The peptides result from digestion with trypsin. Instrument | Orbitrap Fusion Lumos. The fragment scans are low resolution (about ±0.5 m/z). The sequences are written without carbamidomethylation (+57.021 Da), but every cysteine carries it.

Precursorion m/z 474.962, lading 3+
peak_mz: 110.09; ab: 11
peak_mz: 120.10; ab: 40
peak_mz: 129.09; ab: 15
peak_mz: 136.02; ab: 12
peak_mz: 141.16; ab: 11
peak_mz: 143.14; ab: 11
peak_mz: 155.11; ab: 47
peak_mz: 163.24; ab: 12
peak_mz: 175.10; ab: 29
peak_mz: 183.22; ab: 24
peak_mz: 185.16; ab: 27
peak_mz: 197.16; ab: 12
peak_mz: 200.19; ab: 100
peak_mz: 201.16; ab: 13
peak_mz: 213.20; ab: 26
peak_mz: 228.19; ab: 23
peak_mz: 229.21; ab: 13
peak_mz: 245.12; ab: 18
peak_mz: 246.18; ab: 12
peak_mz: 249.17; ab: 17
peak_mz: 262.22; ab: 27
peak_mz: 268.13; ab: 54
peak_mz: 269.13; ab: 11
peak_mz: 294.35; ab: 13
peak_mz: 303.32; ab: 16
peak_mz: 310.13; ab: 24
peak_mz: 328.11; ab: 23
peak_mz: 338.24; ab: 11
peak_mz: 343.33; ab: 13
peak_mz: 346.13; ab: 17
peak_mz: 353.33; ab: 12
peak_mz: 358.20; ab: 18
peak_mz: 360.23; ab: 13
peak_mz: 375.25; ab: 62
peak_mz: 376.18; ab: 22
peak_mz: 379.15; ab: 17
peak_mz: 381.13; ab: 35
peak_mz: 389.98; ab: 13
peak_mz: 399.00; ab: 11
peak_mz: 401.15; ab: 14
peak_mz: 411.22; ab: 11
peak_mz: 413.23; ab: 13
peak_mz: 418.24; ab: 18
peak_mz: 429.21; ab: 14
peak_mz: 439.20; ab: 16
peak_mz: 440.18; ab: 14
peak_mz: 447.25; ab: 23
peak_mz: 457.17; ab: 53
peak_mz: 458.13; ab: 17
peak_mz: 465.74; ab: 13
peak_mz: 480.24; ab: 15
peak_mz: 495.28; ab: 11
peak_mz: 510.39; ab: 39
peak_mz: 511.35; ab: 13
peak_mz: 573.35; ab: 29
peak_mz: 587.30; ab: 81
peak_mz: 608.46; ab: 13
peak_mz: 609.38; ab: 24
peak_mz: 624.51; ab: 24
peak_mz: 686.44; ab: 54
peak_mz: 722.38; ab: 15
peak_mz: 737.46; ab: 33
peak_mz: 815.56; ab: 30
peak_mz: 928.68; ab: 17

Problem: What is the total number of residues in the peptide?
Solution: Residues: 13.

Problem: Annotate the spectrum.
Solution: 175.10 -> y1 | 200.19 -> a2 | 228.19 -> b2 | 245.12 -> y2-NH3 | 262.22 -> y2 | 294.35 -> y5^2+ | 358.20 -> y3-NH3 | 375.25 -> y3 | 376.18 -> y3 isotope | 495.28 -> b5 | 587.30 -> y5 | 608.46 -> b6 | 686.44 -> y6 | 737.46 -> b7 | 815.56 -> y7 | 928.68 -> y8

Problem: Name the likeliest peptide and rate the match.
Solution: NLPGLLEVLVLSR 99%

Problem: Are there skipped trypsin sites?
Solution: Count: 0.